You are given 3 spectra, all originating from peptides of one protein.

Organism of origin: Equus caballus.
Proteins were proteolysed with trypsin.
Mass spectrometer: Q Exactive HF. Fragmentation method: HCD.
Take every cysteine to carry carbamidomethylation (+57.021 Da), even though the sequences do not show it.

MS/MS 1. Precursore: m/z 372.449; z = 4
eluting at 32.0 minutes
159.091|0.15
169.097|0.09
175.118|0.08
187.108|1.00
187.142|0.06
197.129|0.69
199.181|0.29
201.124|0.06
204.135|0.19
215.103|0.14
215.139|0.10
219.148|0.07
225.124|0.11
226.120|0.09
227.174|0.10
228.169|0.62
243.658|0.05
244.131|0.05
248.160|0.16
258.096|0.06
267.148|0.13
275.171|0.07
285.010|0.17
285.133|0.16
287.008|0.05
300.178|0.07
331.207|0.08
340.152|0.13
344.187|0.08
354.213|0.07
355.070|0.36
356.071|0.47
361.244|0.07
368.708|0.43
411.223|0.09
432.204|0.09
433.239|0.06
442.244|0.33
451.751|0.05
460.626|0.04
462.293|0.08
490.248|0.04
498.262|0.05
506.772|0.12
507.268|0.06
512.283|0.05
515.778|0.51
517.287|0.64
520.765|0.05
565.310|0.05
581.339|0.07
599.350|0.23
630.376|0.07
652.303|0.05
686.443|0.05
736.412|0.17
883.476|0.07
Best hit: ELDVFFHHTLTK, confident, 99%
Fragment matches: 215.14 is a2; 225.12 is b2-H2O; 248.16 is y2; 300.18 is y5²⁺; 340.15 is b3-H2O; 344.19 is y8³⁺; 361.24 is y3; 368.71 is y6²⁺; 432.20 is FFH internal; 433.24 is y7-H2O²⁺; 442.24 is y7²⁺; 462.29 is y4; 506.77 is y8-H2O²⁺; 507.27 is y8-NH3²⁺; 515.78 is y8²⁺; 565.31 is y9²⁺; 581.34 is y5-H2O; 599.35 is y5; 736.41 is y6; 883.48 is y7

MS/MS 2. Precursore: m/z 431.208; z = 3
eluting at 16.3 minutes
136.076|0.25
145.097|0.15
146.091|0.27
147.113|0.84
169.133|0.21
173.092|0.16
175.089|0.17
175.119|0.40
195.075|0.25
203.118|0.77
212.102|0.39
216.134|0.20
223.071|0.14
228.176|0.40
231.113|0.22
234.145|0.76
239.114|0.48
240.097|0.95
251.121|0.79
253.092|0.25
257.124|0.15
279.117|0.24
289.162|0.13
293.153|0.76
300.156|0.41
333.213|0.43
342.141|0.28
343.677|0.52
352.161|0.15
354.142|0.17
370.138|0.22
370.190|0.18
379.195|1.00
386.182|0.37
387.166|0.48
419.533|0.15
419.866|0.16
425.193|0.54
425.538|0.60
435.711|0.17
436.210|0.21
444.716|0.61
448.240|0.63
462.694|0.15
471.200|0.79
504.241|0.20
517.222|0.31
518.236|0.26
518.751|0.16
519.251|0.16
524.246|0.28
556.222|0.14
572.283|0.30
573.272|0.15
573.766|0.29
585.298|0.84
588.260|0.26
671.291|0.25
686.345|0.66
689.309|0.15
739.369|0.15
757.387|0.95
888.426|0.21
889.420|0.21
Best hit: QQFMATHDVSK, confident, 99%
Fragment matches: 145.10 is AT-CO internal; 147.11 is y1; 173.09 is AT internal; 216.13 is y2-H2O; 234.15 is y2; 239.11 is b2-H2O; 240.10 is b2-NH3; 251.12 is FM-CO internal; 253.09 is HD internal; 257.12 is b2; 279.12 is FM internal; 293.15 is y5²⁺; 333.21 is y3; 343.68 is y6²⁺; 352.16 is HDV internal; 354.14 is THD internal; 370.19 is y7-H2O²⁺; 379.20 is y7²⁺; 386.18 is b3-H2O; 387.17 is b3-NH3; 435.71 is y8-H2O²⁺; 444.72 is y8²⁺; 448.24 is y4; 471.20 is b8-H2O²⁺; 517.22 is b4-H2O; 573.27 is y10-H2O²⁺; 573.77 is y10-NH3²⁺; 585.30 is y5; 588.26 is b5-H2O; 686.35 is y6; 689.31 is b6-H2O; 739.37 is y7-H2O; 757.39 is y7; 888.43 is y8

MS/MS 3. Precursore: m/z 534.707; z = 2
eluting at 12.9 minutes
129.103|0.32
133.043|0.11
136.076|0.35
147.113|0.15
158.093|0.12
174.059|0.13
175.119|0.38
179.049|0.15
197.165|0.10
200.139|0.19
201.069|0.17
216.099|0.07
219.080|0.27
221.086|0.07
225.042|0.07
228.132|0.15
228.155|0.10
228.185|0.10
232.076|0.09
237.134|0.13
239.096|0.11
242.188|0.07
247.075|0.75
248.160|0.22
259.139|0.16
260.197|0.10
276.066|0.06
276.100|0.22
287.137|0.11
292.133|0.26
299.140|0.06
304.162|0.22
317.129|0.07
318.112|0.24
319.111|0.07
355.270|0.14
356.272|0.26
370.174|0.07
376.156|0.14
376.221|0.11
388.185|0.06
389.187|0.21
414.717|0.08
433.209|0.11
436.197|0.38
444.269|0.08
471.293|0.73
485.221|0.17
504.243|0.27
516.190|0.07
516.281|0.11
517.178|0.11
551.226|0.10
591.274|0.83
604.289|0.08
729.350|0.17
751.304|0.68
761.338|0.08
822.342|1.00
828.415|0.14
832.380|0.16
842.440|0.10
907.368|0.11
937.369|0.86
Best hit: MDACSAEER, confident, 99%
Fragment matches: 133.04 is immonium C(cam); 158.09 is y1-NH3; 175.12 is y1; 219.08 is a2; 232.08 is AC internal; 247.08 is b2; 287.14 is y2-NH3; 304.16 is y2; 318.11 is b3; 376.16 is y6²⁺; 433.21 is y3; 504.24 is y4; 591.27 is y5; 751.30 is y6; 822.34 is y7; 937.37 is y8

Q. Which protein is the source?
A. Secretagogin (SCGN, F6VXU6).

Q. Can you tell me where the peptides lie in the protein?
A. ELDVFFHHTLTK (36-47), QQFMATHDVSK (64-74), MDACSAEER (190-198).

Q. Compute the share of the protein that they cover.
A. They cover 12% of the protein, 32 of its 276 residues.